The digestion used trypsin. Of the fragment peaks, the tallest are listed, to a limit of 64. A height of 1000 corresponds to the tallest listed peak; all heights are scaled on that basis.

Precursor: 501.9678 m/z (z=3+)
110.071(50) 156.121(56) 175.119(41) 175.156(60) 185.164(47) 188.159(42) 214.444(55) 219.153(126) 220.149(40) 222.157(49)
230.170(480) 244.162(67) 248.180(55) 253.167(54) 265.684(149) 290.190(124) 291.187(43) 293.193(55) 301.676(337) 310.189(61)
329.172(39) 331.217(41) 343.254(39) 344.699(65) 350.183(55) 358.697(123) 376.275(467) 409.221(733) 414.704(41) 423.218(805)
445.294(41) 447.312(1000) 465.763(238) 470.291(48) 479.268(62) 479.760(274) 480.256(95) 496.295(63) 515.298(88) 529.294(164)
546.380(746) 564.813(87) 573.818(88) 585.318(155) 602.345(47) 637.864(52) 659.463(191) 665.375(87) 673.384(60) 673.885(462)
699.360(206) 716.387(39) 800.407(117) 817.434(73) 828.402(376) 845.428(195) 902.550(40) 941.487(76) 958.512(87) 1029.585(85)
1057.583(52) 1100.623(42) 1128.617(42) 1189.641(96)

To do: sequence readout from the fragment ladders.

Neutral precursor mass: 1502.882 Da, from m/z 501.9678 at charge 3+.

The y ions, taken from the C-terminus, build up from water plus a proton (19.018):
y1 376.275: +357.257 = K(+229.16)
y2 447.312: +71.037 = A
y3 546.380: +99.068 = V
y4 659.463: +113.083 = L/I
y6 902.550: +243.087 = a gap consistent with D + Q, or E + N, or G + W
Last y -> MH+ (whole peptide): 601.34 = tentatively W + W, after taking off the terminal +229.16

b series from the N-terminal end, starting value H+ (1.007):
b1 331.217: +330.210 = T with the terminal +229.16
b3 602.345: +271.128 = a gap consistent with D + R
b4 716.387: +114.042 = N
b5 845.428: +129.041 = E
b6 958.512: +113.084 = L/I
b7 1057.583: +99.071 = V
b8 1128.617: +71.034 = A
Subtracting water and the last b ion from MH+: 357.26 = K(+229.16)

Putting the steps together: [TMT6plex]-T[271.128 Da]NELVAK[TMT6plex]. This is not a full sequence. Each L may be isoleucine.

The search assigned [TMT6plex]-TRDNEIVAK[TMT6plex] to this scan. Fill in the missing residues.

RD accounts for the 271.128 gap (calc. 271.128).
The peptide's calculated mass is 1502.882 Da.

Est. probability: 99%
Marked peaks: intact tag 230.170 | b2 2+ 244.162 | b3 2+ 301.676 | b1 331.217 | b4-NH3 2+ 350.183 | b4 2+ 358.697 | y1 376.275 | b5-NH3 2+ 414.704 | b5 2+ 423.218 | y2 447.312 | b2-NH3 470.291 | b6 2+ 479.760 | precursor-NH3 3+ 496.295 | b7 2+ 529.294 | y3 546.380 | b8 2+ 564.813 | b3-NH3 585.318 | b3 602.345 | y4 659.463 | b4-NH3 699.360 | b4 716.387 | a5 817.434 | b5-NH3 828.402 | b5 845.428 | y6 902.550 | b6-NH3 941.487 | b6 958.512 | a7 1029.585 | b7 1057.583 | a8 1100.623 | b8 1128.617